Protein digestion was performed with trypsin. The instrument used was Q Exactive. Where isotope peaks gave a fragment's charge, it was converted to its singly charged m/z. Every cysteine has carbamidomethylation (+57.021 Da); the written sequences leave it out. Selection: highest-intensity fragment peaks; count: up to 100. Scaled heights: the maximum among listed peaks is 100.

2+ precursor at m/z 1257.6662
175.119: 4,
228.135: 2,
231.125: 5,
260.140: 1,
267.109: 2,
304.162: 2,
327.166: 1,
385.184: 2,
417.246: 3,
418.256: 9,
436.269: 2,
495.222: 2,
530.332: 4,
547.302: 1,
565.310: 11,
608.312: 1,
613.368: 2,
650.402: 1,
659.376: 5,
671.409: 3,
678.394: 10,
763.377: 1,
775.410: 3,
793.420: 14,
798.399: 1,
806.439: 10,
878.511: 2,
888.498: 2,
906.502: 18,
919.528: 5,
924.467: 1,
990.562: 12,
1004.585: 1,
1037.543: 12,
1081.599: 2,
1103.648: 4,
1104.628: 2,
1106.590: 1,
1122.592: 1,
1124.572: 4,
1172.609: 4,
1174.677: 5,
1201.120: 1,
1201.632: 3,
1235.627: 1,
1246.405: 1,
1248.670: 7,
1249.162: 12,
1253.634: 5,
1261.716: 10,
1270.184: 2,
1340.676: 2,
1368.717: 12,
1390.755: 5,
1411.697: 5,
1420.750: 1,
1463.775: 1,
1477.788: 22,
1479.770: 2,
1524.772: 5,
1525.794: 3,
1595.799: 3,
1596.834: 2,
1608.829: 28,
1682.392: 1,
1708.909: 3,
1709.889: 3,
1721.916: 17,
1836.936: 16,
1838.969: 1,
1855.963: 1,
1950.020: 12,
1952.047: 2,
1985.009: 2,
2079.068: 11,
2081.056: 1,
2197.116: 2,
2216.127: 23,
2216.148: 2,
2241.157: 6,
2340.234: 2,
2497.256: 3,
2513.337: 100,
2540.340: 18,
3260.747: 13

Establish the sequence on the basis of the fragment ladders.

Precursor m/z 1257.6662 at 2+ works out to 2513.318 Da neutral mass.

y ions: C-terminus first, starting mass water plus a proton (19.018):
y1 175.119: +156.101 = R
y2 304.162: +129.043 = E
y3 417.246: +113.084 = L/I
y4 530.332: +113.086 = L/I
y5 659.376: +129.044 = E
y6 806.439: +147.063 = F
y7 919.528: +113.089 = L/I
y8 990.562: +71.034 = A
y9 1103.648: +113.086 = L/I
y10 1174.677: +71.029 = A
y11 1261.716: +87.039 = S
y12 1390.755: +129.039 = E
y13 1477.788: +87.033 = S
y14 1608.829: +131.041 = M
y15 1721.916: +113.087 = L/I
y16 1836.936: +115.020 = D
y17 1950.020: +113.084 = L/I
y18 2079.068: +129.048 = E
y19 2216.127: +137.059 = H
Gap from the last y ion to MH+: 298.20 = a gap (residues unknown)

The b series is read from the N-terminus and starts from a proton (1.007):
b 436.269: +435.262 = a gap (residues unknown)
b 565.310: +129.041 = E
b 678.394: +113.084 = L/I
b 793.420: +115.026 = D
b 906.502: +113.082 = L/I
b 1037.543: +131.041 = M
b 1124.572: +87.029 = S
b 1253.634: +129.062 = E
b 1411.697: +158.063 = a gap, perhaps A + S, or G + T
b 1524.772: +113.075 = L/I
b 1595.799: +71.027 = A
b 1855.963: +260.164 = a gap, perhaps F + L/I
b 1985.009: +129.046 = E
b 2340.234: +355.225 = a gap (residues unknown)
Remainder from the last b ion to MH+ minus water: 156.08 = R

That gives [gap 298.20]HELDLMSESALALFELLER; these steps do not settle the rest. Leu and Ile weigh the same, so both are written L.

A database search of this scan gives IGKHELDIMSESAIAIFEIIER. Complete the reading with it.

IGK accounts for the 298.20 gap (calc. 298.200).
Total: 2513.320 Da calculated, 2513.318 Da from the precursor.

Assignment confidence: 99%
Fragment matches:
y(1) 175.119
int(HE) 267.109
y(2) 304.162
y(3) 417.246
b(4)-H2O 418.256
b(4) 436.269
int(HELD) 495.222
y(4) 530.332
b(5)-H2O 547.302
b(5) 565.310
a(6) 650.402
y(5) 659.376
b(6) 678.394
b(7)-H2O 775.410
b(7) 793.420
b(15)++ 798.399
y(6) 806.439
a(8) 878.511
b(8)-H2O 888.498
b(8) 906.502
y(7) 919.528
y(8) 990.562
b(9) 1037.543
y(9) 1103.648
b(10) 1124.572
y(20)++ 1172.609
y(10) 1174.677
y(21)++ 1201.120
y(21)++ 13C 1201.632
b(11)-H2O 1235.627
p-H2O++ 1248.670
p-NH3++ 1249.162
b(11) 1253.634
y(11) 1261.716
y(12) 1390.755
b(13) 1411.697
y(13) 1477.788
b(14) 1524.772
b(15) 1595.799
y(14) 1608.829
b(16) 1708.909
y(15) 1721.916
y(16) 1836.936
b(17) 1855.963
y(17) 1950.020
b(18) 1985.009
y(18) 2079.068
b(19)-NH3 2081.056
y(19) 2216.127
b(21) 2340.234